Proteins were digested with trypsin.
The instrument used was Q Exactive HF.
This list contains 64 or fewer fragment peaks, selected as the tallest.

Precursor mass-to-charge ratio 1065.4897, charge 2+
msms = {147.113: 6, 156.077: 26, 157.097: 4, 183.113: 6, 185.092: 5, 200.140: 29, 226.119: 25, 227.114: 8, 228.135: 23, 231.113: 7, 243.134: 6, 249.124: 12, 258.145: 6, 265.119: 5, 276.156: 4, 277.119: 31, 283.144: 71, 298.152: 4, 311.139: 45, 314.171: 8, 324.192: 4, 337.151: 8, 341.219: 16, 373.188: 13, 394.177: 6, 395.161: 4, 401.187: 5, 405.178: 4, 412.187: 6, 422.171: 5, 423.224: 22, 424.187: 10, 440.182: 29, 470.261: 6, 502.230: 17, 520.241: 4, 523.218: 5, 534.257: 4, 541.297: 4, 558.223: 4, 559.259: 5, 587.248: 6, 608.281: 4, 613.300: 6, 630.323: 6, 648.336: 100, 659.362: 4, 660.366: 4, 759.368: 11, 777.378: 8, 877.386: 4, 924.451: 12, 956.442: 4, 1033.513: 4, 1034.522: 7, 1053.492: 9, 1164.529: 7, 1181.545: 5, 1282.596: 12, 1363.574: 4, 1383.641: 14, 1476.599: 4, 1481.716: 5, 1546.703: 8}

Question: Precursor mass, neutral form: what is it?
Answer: A neutral mass of 2128.965 Da follows from (m/z − 1.00728) × 2.

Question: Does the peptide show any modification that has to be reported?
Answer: Negative.

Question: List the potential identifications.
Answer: NLLEALNDQMNHEYFAAH - very high, 99%

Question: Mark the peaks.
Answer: 156.077 (y1+); 227.114 (y2+); 298.152 (y3+); 608.281 (y5+); 1476.599 (y12+); 228.135 (b2+); 341.219 (b3+); 470.261 (b4+); 541.297 (b5+); 324.192 (b3-NH3+); 200.140 (a2+)

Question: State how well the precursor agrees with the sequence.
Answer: m/z calculated: 1065.4891. Resulting error: +0.6 ppm.